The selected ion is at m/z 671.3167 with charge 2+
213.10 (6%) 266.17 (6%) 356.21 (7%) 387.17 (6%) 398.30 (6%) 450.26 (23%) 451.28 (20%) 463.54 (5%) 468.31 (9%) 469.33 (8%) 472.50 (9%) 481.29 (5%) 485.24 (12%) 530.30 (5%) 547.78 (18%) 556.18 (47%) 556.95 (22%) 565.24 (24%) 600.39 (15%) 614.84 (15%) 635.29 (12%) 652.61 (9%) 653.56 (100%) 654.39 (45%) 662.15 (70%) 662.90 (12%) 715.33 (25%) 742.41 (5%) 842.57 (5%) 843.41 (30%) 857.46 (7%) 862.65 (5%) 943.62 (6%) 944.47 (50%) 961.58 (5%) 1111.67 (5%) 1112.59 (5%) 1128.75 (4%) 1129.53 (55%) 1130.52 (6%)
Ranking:
#1 LVGQTQDDEGNR(+10.01) - 99%
Elemental formula: C46[13C]6H86N14[15N]4O23 | Share of listed intensity explained: 49% | Bonds covered: 8 of 11 | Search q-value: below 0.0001 | Protein: Probable glycine dehydrogenase (decarboxylating) subunit 1 (gcvPA, P64217) | Measured neutral mass: 1340.619 Da
Matched peaks:
  356.21 y3
  485.24 y4
  600.39 y5
  715.33 y6
  843.41 y7
  944.47 y8
  1129.53 y10
  565.24 y10^2
  614.84 y11^2
  213.10 b2
  398.30 b4
  742.41 b7
  857.46 b8
  468.31 y4-17
  1112.59 y10-17
  481.29 b5-18
  662.15 precursor-18^2
  1130.52 y10 M+1

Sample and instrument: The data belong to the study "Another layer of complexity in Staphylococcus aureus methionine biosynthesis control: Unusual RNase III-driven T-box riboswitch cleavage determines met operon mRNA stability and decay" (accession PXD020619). Sample origin: Staphylococcus aureus subsp. aureus str. Newman. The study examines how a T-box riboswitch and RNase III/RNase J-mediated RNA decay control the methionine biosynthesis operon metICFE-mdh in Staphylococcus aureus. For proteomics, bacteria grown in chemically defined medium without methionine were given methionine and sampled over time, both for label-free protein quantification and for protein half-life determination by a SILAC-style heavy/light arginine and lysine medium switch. The sample: strain: Newman; material: cells; medium: chemically defined medium without methionine; treatment: methionine addition after methionine deprivation; dose: 10 mM methionine. Digest: trypsin. The fragment scans are low resolution (about ±0.5 m/z).